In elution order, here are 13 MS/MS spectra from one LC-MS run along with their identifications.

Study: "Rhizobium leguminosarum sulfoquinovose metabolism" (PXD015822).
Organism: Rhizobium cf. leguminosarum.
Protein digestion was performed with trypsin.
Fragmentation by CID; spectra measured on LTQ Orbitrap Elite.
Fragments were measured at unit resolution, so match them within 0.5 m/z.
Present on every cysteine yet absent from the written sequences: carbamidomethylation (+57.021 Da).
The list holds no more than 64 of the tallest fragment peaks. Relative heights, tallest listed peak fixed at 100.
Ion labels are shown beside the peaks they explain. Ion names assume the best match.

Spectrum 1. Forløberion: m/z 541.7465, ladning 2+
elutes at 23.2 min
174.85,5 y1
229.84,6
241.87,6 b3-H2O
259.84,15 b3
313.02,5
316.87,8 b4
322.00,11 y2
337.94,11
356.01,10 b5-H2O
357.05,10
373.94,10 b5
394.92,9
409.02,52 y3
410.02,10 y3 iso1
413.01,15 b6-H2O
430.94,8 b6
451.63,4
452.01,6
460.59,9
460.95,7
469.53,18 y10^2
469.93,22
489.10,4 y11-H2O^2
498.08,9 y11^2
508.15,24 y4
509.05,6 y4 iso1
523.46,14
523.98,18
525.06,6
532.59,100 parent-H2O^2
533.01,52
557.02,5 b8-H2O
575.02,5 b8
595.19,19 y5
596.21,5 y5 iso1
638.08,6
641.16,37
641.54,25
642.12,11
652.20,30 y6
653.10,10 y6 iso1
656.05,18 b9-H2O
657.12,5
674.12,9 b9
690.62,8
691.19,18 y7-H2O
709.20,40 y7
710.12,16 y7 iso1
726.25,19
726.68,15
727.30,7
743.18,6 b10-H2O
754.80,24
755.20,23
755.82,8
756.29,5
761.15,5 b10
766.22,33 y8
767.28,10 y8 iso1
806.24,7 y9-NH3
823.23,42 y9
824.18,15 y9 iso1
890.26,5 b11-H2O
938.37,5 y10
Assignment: SGDGGGGSVSFR
Assignment confidence: 0.99
Other contenders: none
Modifications: none
Calculated monoisotopic mass: 1081.4789 Da
Explained intensity: 62%

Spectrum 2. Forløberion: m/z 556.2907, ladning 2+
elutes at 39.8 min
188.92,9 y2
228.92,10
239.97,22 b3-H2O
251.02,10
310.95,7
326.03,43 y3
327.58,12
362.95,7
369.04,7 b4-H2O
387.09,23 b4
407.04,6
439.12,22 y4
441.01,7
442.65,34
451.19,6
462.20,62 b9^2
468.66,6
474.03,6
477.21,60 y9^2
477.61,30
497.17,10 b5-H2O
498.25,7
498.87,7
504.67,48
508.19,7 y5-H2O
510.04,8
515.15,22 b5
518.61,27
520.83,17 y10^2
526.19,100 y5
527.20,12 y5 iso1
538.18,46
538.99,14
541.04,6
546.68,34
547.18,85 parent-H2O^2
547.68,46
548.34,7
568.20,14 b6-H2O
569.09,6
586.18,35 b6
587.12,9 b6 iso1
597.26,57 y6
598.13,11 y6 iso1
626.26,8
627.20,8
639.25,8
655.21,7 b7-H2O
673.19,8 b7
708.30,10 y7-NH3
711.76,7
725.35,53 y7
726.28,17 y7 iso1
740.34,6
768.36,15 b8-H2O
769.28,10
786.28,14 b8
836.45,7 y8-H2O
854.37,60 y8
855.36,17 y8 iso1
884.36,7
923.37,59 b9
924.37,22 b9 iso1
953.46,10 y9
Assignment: ASVEQASLHIG
Assignment confidence: 0.99
Other contenders: none
Modifications: none
Calculated monoisotopic mass: 1110.5669 Da
Explained intensity: 67%

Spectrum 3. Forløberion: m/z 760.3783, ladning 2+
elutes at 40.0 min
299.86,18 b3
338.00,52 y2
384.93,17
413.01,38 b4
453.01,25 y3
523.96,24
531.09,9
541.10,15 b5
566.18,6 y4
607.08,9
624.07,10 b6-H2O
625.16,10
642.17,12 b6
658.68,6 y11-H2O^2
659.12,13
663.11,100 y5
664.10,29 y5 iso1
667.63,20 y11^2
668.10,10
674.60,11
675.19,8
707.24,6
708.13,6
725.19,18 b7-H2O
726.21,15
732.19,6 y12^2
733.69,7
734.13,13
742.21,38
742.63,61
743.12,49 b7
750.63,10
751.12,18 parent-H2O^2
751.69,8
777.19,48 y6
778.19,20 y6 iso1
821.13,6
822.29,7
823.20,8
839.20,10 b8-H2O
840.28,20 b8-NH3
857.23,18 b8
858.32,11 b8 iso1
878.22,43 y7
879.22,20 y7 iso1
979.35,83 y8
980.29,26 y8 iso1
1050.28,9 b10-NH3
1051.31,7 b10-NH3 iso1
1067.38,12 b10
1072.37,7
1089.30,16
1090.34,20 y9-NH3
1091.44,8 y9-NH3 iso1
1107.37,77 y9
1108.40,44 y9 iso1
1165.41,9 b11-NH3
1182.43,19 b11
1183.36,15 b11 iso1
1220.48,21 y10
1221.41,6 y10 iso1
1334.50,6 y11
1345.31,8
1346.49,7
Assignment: GQNIQTTNPIDYR
Assignment confidence: 0.99
Other contenders: none
Modifications: none
Calculated monoisotopic mass: 1518.7427 Da
Explained intensity: 75%

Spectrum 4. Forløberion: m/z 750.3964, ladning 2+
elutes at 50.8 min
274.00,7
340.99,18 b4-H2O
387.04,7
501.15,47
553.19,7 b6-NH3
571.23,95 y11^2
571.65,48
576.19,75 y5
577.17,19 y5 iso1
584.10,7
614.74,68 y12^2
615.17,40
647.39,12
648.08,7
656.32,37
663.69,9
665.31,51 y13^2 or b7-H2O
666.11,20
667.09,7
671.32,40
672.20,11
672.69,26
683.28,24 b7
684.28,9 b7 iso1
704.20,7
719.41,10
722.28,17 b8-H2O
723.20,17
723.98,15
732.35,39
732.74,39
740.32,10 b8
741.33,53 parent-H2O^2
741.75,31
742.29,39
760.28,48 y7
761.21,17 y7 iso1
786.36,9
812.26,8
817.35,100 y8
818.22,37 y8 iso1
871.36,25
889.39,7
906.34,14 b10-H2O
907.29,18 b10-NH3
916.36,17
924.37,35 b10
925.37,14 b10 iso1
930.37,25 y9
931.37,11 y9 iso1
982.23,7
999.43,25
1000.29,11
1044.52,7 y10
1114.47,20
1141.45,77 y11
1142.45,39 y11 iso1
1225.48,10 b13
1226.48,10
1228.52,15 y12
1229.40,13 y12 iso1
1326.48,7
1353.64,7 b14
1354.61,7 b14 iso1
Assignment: GLTSPNLGPSPGFQK
Assignment confidence: 0.99
Other contenders: none
Modifications: none
Calculated monoisotopic mass: 1498.7780 Da
Explained intensity: 58%

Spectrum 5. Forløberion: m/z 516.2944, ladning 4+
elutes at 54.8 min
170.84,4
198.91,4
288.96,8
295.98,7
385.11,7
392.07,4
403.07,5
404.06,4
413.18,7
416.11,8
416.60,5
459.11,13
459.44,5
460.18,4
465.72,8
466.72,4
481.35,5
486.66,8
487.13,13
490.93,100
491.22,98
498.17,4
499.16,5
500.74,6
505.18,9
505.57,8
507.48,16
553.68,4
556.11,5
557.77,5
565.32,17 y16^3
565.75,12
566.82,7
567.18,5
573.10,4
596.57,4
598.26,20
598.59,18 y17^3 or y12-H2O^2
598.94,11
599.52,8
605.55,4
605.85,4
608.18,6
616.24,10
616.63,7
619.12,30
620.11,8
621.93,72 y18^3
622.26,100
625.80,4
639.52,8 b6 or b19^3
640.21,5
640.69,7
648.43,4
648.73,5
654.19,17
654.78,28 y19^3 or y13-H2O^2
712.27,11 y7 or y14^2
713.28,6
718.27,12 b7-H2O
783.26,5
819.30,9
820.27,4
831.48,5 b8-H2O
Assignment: TPAVNRPLVAIFAGNHGVTK
Assignment confidence: 0.99
Other contenders: none
Modifications: none
Calculated monoisotopic mass: 2061.1483 Da
Explained intensity: 20%

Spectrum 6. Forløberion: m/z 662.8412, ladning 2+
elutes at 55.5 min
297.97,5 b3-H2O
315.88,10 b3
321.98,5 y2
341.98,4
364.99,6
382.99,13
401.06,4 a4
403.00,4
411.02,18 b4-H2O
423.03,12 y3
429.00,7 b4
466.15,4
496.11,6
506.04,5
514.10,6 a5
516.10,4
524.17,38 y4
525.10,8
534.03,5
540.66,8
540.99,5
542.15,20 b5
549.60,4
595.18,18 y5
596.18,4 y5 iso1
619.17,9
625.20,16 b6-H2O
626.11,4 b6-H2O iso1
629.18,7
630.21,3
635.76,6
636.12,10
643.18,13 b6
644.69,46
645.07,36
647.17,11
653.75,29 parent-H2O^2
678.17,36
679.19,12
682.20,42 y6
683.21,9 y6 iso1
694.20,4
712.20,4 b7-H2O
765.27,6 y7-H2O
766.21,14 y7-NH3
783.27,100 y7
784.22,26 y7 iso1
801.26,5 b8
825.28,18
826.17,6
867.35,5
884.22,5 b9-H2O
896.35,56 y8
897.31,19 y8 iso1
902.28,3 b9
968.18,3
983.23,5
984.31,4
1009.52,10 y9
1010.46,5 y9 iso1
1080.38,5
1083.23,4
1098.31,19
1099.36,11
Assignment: EGEILTSATTFR
Assignment confidence: 0.99
Other contenders: none
Modifications: none
Calculated monoisotopic mass: 1323.6670 Da
Explained intensity: 60%

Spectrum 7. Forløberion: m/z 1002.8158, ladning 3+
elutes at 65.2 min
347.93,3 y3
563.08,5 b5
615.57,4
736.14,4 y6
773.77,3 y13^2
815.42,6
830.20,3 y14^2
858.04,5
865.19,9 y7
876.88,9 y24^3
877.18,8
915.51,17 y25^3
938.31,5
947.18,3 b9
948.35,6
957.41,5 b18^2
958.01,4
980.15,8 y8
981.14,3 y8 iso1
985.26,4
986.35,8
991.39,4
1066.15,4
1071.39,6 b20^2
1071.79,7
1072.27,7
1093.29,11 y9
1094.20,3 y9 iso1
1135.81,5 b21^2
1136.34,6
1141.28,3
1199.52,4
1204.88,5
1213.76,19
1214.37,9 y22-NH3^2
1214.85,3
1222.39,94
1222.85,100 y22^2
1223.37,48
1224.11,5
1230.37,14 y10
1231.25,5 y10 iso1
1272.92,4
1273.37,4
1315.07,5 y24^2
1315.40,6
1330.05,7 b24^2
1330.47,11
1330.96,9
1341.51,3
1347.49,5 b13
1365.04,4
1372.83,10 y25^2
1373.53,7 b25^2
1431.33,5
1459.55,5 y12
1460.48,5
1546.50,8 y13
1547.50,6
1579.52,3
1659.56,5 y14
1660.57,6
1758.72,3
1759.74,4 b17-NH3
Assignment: YVDGKPSEATSIVLSTQHLDESWDSNK
Assignment confidence: 0.99
Other contenders: none
Modifications: none
Calculated monoisotopic mass: 3005.4254 Da
Explained intensity: 46%

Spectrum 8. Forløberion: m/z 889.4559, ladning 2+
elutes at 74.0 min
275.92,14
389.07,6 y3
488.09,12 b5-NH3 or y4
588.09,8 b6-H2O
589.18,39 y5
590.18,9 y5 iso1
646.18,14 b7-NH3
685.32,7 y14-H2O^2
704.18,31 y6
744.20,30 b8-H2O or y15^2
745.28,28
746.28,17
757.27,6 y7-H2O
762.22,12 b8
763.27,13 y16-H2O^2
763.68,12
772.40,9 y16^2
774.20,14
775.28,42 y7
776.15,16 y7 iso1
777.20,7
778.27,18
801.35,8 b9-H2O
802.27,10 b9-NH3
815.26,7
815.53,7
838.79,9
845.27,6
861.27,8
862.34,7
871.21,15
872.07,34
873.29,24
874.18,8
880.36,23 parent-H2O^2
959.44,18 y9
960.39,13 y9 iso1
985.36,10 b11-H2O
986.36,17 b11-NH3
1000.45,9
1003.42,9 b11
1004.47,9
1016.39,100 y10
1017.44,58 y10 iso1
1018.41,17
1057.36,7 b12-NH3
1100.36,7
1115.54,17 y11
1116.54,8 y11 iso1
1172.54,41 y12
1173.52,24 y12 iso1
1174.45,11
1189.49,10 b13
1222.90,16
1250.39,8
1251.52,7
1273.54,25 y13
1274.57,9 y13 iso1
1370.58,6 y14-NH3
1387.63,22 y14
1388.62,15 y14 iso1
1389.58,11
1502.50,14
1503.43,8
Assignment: AYGVNTGVGALADTVVDR
Assignment confidence: 0.99
Other contenders: none
Modifications: none
Calculated monoisotopic mass: 1776.9006 Da
Explained intensity: 67%

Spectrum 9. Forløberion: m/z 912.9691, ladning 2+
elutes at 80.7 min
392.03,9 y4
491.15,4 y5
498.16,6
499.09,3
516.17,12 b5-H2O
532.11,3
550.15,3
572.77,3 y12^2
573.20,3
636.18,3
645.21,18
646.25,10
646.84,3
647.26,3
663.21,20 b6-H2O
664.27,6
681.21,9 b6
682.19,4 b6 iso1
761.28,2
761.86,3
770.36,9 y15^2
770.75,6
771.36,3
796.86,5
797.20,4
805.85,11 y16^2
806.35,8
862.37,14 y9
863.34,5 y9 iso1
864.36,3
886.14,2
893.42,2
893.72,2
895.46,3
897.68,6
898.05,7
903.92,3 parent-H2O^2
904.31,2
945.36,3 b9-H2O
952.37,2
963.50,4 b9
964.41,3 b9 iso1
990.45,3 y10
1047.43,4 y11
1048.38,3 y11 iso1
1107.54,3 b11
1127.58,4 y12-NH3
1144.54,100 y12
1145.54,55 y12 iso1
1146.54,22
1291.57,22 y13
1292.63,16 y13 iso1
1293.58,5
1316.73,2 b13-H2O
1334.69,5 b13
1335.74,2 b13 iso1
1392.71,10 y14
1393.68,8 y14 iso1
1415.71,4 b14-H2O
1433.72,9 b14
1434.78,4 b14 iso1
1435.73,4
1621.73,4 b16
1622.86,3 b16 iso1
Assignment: TIAFTFPGQGSQVVGMGK
Assignment confidence: 0.99
Other contenders: none
Modifications: none
Calculated monoisotopic mass: 1823.9240 Da
Explained intensity: 71%
Protein: Malonyl CoA-acyl carrier protein transacylase (fabD, A0A7Y2R272)

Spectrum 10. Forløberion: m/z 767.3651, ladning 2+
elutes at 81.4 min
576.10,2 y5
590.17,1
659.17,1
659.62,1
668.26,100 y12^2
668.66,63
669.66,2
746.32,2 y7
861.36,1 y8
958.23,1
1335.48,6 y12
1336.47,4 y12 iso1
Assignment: VVPDDFDGLGDAWK
Assignment confidence: 0.90
Other contenders: none
Modifications: none
Calculated monoisotopic mass: 1532.7147 Da
Explained intensity: 62%

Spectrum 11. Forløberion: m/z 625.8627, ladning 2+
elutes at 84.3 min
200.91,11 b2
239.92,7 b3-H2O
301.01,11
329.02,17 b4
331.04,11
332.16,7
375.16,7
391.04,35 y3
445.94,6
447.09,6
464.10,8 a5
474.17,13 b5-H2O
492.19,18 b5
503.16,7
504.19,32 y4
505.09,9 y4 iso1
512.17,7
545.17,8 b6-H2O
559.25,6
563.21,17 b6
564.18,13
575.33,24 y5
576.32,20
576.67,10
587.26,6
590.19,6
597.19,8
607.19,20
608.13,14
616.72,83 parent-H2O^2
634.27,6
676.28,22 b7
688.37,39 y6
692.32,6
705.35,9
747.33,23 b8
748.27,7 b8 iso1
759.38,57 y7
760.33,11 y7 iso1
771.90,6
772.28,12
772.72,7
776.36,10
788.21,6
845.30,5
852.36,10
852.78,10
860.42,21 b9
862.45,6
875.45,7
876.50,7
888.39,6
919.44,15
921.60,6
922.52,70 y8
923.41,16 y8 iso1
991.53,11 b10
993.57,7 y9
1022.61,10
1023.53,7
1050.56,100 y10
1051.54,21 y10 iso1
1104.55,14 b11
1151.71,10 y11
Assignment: VTGAYALAIMLK
Assignment confidence: 0.99
Other contenders: none
Modifications: none
Calculated monoisotopic mass: 1249.7104 Da
Explained intensity: 69%

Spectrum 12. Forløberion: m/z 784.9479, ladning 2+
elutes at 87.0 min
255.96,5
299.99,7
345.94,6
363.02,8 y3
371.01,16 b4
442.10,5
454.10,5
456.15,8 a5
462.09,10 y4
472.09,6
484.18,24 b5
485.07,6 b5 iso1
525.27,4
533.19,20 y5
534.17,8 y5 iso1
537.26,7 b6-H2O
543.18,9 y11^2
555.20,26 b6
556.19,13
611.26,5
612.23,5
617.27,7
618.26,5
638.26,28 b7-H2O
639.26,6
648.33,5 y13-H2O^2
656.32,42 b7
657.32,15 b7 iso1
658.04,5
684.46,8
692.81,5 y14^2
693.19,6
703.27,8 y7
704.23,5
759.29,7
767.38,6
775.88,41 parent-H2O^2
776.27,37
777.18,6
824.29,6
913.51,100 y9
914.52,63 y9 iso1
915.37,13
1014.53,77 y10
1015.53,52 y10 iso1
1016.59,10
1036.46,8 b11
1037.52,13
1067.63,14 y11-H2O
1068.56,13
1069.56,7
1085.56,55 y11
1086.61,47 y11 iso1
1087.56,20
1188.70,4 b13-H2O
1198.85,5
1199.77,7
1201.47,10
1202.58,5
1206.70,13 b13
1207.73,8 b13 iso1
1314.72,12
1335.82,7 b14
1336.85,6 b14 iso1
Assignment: ALADIATPLGIAVESK
Assignment confidence: 0.99
Other contenders: none
Modifications: none
Calculated monoisotopic mass: 1567.8821 Da
Explained intensity: 72%

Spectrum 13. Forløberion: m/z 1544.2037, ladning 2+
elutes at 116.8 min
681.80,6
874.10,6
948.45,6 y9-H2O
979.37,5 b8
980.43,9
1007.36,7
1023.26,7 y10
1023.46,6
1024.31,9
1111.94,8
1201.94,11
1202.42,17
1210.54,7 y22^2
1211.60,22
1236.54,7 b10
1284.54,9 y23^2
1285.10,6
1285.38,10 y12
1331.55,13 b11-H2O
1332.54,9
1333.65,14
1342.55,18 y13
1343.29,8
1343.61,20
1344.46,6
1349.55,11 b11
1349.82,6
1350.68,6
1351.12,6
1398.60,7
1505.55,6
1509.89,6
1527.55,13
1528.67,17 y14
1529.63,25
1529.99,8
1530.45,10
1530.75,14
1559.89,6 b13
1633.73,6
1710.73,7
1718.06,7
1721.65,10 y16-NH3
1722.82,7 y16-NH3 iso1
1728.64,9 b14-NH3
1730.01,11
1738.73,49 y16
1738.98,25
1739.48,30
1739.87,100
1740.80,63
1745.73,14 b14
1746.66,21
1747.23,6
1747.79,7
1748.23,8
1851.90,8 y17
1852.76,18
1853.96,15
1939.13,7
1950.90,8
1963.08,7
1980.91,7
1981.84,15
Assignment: EFDEFPTLEQLPLWGFDGSSTMQAEGR
Assignment confidence: 0.90
Other contenders: none
Modifications: none
Calculated monoisotopic mass: 3086.3968 Da
Explained intensity: 25%